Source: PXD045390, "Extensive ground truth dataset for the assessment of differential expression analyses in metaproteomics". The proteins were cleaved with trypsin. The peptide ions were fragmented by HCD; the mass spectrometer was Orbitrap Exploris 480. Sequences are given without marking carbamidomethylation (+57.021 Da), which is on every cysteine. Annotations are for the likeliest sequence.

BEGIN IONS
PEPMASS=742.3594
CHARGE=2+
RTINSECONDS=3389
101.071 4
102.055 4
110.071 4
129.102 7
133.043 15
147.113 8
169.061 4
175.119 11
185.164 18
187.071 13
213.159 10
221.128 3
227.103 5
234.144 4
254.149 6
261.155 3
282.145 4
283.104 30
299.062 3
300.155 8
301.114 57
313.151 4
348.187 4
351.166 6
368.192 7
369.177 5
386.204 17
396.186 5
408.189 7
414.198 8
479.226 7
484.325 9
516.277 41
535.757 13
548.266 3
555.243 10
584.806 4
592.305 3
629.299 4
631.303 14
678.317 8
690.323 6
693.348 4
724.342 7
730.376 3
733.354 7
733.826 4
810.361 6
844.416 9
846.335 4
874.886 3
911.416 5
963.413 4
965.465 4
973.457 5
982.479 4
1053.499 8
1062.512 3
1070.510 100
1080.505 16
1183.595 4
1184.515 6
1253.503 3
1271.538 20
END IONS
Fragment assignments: 102.06 is a1 | 129.10 is y1-H2O | 147.11 is y1 | 169.06 is b2-H2O | 187.07 is b2 | 227.10 is internal PE | 234.14 is y2 | 283.10 is b3-H2O | 301.11 is b3 | 348.19 is y3 | 386.20 is a4 | 396.19 is b4-H2O | 414.20 is b4 | 516.28 is y5 | 535.76 is y10(2+) | 555.24 is internal PENVD | 592.31 is y11(2+) | 631.30 is y6 | 730.38 is y7 | 733.35 is precursor-H2O(2+) | 844.42 is y8 | 973.46 is y9 | 1070.51 is y10 | 1183.60 is y11
Leading candidate: EGNLPENVDPANSK [very likely, 90%]
Calculated monoisotopic mass: 1482.6951 Da
Precursor mass error: +6.2 ppm
Bonds covered: 11 of 13
Neutral mass: 1482.704 Da
Order not shown by the fragments: E1-G2, P10-A11